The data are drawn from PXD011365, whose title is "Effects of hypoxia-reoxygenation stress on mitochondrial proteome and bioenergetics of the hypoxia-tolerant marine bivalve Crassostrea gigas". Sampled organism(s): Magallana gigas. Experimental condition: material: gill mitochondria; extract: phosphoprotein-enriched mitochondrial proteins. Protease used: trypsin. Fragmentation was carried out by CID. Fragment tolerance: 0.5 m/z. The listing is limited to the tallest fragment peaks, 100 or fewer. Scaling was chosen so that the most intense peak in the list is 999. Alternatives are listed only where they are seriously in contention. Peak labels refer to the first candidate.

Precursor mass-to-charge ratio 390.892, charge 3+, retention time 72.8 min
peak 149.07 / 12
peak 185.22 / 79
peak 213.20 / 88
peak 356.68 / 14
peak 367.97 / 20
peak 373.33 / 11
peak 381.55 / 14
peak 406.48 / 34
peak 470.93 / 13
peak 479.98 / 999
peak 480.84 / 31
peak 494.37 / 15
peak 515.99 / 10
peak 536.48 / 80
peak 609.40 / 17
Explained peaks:
ion	m/z
y7++	406.48
y8++	479.98
y9++	536.48
b2	213.20
a2	185.22
Leading candidate: VLFVTAIDHR
Posterior probability: 90%
Competing matches: none close
Chemical formula: C54H87N15O14; Monoisotopic mass: 1169.6557 Da; Cleavages seen: 3 of 9; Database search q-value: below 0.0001; Precursor neutral mass: 1169.654 Da